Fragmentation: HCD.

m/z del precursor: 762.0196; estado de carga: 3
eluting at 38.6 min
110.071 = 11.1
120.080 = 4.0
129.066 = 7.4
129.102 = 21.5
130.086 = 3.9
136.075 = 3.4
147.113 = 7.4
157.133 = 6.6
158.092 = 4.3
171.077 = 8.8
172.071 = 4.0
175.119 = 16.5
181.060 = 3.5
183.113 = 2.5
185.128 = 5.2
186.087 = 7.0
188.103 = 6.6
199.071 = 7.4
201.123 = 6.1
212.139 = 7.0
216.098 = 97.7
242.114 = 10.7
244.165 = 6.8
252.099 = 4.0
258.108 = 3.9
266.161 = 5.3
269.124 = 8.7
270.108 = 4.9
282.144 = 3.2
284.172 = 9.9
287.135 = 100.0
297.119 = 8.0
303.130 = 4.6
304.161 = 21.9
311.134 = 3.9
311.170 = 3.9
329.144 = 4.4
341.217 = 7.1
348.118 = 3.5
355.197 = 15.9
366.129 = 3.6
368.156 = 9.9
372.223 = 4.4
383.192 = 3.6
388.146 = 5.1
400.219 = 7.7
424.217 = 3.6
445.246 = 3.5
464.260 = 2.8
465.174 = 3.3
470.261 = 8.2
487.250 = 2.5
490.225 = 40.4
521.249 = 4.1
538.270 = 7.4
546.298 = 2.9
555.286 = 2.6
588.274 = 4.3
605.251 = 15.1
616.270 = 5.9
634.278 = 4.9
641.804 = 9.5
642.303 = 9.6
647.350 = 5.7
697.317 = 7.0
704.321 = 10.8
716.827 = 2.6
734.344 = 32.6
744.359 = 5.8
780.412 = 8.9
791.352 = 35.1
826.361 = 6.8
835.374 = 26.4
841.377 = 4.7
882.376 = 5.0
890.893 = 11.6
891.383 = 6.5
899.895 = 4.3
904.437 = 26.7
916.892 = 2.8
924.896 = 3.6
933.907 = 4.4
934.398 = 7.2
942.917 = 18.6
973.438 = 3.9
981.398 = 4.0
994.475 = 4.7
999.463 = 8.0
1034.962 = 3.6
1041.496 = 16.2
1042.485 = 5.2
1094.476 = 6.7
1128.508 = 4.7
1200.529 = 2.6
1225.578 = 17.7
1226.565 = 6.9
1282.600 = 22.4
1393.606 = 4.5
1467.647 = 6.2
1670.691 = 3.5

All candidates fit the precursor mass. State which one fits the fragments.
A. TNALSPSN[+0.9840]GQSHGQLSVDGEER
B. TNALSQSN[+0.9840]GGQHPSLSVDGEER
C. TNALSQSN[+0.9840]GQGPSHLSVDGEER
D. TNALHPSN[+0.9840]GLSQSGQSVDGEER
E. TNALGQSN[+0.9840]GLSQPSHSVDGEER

Candidate C: TNALSQSN[+0.9840]GQGPSHLSVDGEER. The counts of b and y ions that match are 16 for A, 18 for B, 21 for C, 13 for D and 13 for E.

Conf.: confident
What each peak is: Imm-H (110.071) | internal AL-CO (157.133) | y1-NH3 (158.092) | y1 (175.119) | internal LS-H2O (183.113) | internal AL (185.128) | internal NA (186.087) | a2 (188.103) | b2-NH3 (199.071) | internal LS (201.123) | b2 (216.098) | internal GPS (242.114) | b3-H2O (269.124) | b3-NH3 (270.108) | b3 (287.135) | y5 2+ (303.130) | y2 (304.161) | a4 (372.223) | b4-NH3 (383.192) | internal QSN[+0.9840]G (388.146) | b4 (400.219) | b5 (487.250) | y4 (490.225) | y9 2+ (521.249) | y5 (605.251) | y12 2+ (641.804) | y12 2+ isotope (642.303) | y13-NH3 2+ (697.317) | y6 (704.321) | y14 2+ (734.344) | y7 (791.352) | y16-H2O 2+ (826.361) | y16 2+ (835.374) | y17-NH3 2+ (890.893) | y8 (904.437) | y18-H2O 2+ (933.907) | y18-NH3 2+ (934.398) | y18 2+ (942.917) | y19 2+ (999.463) | y9 (1041.496) | y11 (1225.578) | y12 (1282.600)